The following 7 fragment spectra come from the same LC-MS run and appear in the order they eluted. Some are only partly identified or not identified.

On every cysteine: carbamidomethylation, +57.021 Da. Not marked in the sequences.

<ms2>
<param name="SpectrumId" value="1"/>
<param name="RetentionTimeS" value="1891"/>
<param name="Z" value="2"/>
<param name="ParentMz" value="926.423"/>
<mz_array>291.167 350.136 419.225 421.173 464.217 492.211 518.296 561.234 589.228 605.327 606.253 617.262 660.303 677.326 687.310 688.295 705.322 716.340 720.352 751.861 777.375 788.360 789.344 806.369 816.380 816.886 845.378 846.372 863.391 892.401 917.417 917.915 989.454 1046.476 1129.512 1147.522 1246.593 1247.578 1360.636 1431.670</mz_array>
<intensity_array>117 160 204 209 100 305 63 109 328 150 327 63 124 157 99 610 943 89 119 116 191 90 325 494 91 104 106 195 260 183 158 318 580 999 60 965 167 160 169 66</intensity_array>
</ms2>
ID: GYEAANVTGPN[Deamidated]GDSVQGSK (almost certain)
Formula: C76H118N22O32; Explained intensity: 95%; Observed mass: 1850.831 Da; Order not shown by the fragments: G1-Y2, G17-K19
Annotation: 291.167 [y3], 350.136 [b3], 419.225 [y4], 421.173 [b4], 464.217 [a5], 492.211 [b5], 518.296 [y5], 589.228 [b6-NH3], 605.327 [y6], 606.253 [b6], 677.326 [a7], 687.310 [b7-H2O], 688.295 [b7-NH3], 705.322 [b7], 716.340 [y15^2], 720.352 [y7], 751.861 [y16^2], 777.375 [y8], 788.360 [b8-H2O], 789.344 [b8-NH3], 806.369 [b8], 816.380 [y17^2], 816.886 [y17^2 isotope], 845.378 [b9-H2O], 846.372 [b9-NH3], 863.391 [b9], 892.401 [y9], 917.417 [parent-H2O^2], 917.915 [parent-NH3^2], 989.454 [y10], 1046.476 [y11], 1129.512 [y12-H2O], 1147.522 [y12], 1246.593 [y13], 1360.636 [y14], 1431.670 [y15]

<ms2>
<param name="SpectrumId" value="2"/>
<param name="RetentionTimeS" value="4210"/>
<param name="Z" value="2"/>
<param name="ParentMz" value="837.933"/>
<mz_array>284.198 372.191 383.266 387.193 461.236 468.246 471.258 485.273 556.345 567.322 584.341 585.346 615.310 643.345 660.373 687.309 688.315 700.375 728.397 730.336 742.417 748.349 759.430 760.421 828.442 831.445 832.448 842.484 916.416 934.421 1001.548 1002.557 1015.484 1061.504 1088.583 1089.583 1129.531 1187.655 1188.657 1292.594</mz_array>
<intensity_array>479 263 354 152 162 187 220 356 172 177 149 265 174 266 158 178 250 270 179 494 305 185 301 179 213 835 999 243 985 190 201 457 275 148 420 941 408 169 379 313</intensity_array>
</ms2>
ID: none found
Observed mass: 1673.851 Da

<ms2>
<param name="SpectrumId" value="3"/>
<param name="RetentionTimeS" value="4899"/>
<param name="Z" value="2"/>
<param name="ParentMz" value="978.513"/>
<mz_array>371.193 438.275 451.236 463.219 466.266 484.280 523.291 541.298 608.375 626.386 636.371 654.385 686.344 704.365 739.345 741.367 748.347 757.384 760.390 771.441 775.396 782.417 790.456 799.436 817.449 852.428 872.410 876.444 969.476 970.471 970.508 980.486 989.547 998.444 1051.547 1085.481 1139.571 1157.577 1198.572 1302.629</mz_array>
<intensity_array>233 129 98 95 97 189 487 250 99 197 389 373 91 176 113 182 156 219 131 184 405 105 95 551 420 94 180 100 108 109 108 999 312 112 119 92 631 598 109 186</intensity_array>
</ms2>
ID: no confident match
Observed mass: 1955.011 Da

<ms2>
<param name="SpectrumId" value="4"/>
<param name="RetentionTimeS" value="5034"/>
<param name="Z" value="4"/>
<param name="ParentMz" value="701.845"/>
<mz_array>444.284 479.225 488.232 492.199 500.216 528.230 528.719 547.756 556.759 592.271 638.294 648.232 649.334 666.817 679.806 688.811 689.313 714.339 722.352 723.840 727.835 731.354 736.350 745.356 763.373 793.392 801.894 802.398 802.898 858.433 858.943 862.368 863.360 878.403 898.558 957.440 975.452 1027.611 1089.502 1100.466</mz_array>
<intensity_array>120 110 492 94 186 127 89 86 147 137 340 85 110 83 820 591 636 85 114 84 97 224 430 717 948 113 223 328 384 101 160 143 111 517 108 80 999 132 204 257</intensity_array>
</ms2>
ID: CKDDELTHLYTLILNPDNT[Dehydrated]YEVR (about even) / CKDDELTHLYTLILNPDNTYE[Dehydrated]VR (less likely)
Observed mass: 2803.351 Da
Annotation (top candidate): 479.225 [y8-H2O^2], 488.232 [y8^2], 500.216 [b8^2], 547.756 [b9-H2O^2], 556.759 [b9^2], 638.294 [b10^2], 648.232 [b5], 649.334 [y5], 679.806 [b11-H2O^2], 688.811 [b11^2], 689.313 [b11^2 isotope], 736.350 [b12-H2O^2], 745.356 [b12^2], 763.373 [y6], 793.392 [b13-NH3^2], 801.894 [b13^2], 802.398 [b13^2 isotope], 802.898 [b13^2 2nd isotope], 858.433 [b14^2], 862.368 [b7], 878.403 [y7], 957.440 [y8-H2O], 975.452 [y8], 1089.502 [y9]

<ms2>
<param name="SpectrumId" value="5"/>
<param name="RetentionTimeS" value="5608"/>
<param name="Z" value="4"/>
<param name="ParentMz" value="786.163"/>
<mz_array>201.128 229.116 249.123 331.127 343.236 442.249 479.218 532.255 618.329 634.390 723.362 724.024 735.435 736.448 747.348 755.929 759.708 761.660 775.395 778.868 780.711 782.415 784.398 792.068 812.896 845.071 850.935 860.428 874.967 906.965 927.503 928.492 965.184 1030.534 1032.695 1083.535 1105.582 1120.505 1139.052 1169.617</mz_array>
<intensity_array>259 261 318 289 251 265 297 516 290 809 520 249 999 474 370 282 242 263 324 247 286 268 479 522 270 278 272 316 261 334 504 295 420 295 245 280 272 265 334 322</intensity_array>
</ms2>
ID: no confident match
Observed mass: 3140.623 Da

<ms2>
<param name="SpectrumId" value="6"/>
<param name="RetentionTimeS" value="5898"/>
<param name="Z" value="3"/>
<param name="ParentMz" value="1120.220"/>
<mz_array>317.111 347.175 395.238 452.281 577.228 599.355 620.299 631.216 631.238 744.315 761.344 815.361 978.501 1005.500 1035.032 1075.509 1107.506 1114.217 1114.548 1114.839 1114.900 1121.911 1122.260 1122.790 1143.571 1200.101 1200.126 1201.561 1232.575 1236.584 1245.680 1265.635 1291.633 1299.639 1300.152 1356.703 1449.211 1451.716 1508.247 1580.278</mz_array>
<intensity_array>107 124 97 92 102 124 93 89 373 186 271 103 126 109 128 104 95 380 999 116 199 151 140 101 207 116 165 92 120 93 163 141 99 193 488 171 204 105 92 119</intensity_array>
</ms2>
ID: QAFDDAIAELDTLNEDTYKDSTLIM[Oxidation]QLLR (less likely) / QAFDDAIAELDTLNEESYKDSTLIM[Oxidation]QLLR (less likely) / QAFDDAIAELDTLNEDSYKD[Methyl]STLIM[Oxidation]QLLR (less likely) / QAFDDAIAELDTLNED[Methyl]SYKDSTLIM[Oxidation]QLLR (less likely)
Observed mass: 3357.638 Da
Annotation (top candidate): 347.175 [b3], 395.238 [y6^2], 577.228 [b5], 631.238 [b6-NH3], 744.315 [b7-NH3], 761.344 [b7], 815.361 [b8-NH3], 978.501 [y16^2], 1035.032 [y17^2], 1114.217 [parent-H2O^3], 1114.548 [parent-NH3^3], 1299.639 [y22^2], 1300.152 [y22^2 isotope], 1449.211 [y25^2], 1580.278 [y27^2]

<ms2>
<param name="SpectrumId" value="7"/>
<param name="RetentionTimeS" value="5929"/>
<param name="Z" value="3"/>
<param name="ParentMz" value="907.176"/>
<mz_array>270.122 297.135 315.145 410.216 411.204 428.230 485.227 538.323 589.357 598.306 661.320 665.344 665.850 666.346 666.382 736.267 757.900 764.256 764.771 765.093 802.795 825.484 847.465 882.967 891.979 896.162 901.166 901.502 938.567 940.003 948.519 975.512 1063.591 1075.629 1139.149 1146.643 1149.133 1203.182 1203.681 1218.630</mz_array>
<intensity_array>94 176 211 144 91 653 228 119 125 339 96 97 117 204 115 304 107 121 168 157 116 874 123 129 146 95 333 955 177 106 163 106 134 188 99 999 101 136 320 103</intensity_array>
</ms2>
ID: QWLPAGDVLLTMIAIHLPSPVVAQK, carrying a sodium ion in place of a proton (+21.982 Da) at an undetermined site (about even)
Observed mass: 2718.506 Da
Annotation: 297.135 [b2-H2O], 315.145 [b2], 410.216 [b3-H2O], 411.204 [b3-NH3], 428.230 [b3], 538.323 [y10^2], 825.484 [y8], 882.967 [b16-NH3^2], 901.166 [parent-H2O^3], 901.502 [parent-NH3^3], 938.567 [y9], 1075.629 [y10], 1146.643 [y22^2], 1203.182 [y23^2], 1203.681 [y23^2 isotope]

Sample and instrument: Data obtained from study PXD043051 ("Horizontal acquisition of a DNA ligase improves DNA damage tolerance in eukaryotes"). The sample material stems from Adineta vaga. Sample conditions: material: whole animal soluble protein extract. Protease used: trypsin. Acquired on timsTOF Pro.